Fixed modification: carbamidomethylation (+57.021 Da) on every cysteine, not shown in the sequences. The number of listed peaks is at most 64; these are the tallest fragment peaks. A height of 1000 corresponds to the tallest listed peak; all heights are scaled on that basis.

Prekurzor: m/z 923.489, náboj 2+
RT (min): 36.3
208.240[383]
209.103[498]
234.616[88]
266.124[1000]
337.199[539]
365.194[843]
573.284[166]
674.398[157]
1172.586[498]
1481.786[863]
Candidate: AHGVPVLPGSVASTPEEAK, very likely
Modified residues: none
Calculated mass: 1844.9632 Da
Bonds covered: 5 of 18
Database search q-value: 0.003
Protein's organism: Amycolatopsis mediterranei
Neutral mass: 1844.963 Da
Cleavage: one end was not made by the enzyme
Order not shown by the fragments: A1-H2, P5-L7, P8-T14, P15-K19
Identified fragments: y5+ (573.284), y12+ (1172.586), y15+ (1481.786), b2+ (209.103), b3+ (266.124), b4+ (365.194), b7+ (674.398), a4+ (337.199)

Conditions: Sampled organism(s): Amycolatopsis mediterranei S699. Sample conditions: material: cells. The protease used was trypsin. Tandem mass spectra were obtained on Q Exactive.